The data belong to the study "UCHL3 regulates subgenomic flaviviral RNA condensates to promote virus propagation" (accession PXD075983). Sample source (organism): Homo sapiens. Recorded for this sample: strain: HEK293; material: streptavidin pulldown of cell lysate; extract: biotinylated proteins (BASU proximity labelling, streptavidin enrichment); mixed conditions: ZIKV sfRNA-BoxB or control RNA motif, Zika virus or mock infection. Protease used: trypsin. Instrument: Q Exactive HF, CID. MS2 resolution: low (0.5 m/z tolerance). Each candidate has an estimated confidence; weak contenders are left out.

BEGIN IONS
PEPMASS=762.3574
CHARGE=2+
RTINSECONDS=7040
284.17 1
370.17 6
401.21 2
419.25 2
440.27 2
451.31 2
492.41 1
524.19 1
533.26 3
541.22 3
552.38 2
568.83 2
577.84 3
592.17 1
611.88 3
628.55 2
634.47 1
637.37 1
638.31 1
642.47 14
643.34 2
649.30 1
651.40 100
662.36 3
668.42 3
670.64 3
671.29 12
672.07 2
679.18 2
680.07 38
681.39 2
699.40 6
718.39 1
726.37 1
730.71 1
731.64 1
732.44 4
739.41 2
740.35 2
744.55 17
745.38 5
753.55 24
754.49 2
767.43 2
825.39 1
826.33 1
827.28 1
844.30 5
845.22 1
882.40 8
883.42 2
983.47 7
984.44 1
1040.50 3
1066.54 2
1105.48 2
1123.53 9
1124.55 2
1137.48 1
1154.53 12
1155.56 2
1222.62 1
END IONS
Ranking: {"[TMTpro]-NNFSDTGNFGF": "99%"}
Elemental formula: C62[13C]7H95N15[15N]2O22
Calculated mass: 1522.7013 Da
Intensity explained: 29%
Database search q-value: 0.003
From protein: Large ribosomal subunit protein uL5 (RPL11, P62913)
Location: 97-107
Measured neutral mass: 1522.700 Da
Assigned peaks: 753.55 = prec-H2O²⁺, 642.47 = y6, 1154.53 = b8, 882.40 = b5, 983.47 = b6, 370.17 = y3, 844.30 = y8, 541.22 = y5, 662.36 = b3-H2O, 1040.50 = b7, 533.26 = b2, 740.35 = y7-NH3, 1155.56 = b8+i, 739.41 = a4, 419.25 = b1, 643.34 = y6+i, 883.42 = b5+i, 984.44 = b6+i, 845.22 = y8+i